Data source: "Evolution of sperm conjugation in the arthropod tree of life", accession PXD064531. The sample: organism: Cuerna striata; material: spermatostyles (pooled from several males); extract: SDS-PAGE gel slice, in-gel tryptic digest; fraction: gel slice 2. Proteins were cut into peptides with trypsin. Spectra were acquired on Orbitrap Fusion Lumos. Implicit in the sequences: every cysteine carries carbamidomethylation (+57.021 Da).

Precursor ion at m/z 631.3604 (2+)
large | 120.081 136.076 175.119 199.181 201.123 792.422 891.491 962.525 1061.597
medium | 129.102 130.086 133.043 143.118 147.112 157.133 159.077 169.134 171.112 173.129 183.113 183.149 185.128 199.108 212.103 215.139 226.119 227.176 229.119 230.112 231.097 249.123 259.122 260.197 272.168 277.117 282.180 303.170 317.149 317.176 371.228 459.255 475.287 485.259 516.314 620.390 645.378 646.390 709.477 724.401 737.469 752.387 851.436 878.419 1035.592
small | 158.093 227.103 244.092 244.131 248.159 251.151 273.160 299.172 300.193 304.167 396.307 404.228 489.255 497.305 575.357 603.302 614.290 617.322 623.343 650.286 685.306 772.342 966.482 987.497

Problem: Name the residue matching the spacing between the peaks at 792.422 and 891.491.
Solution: Observed difference: 99.069. Matching residue: valine (V). Residue mass: 99.068.

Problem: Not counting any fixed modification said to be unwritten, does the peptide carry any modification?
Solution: Nope.

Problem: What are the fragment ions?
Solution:
- y1 +R, 175.119
- y4 +VLE, 516.314
- y6 +FE, 792.422
- y7 +V, 891.491
- y8 +A, 962.525
- y9 +V, 1061.597
- b2 +VT, 201.123
- b3 +V, 300.193
- b4 +A, 371.228
- y1-NH3, 158.093
- b2-H2O, 183.113
- b3-H2O, 282.180
- a2, 173.129
- imm. F, 120.081

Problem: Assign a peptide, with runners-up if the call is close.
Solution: VTVAVFEVLER [99%]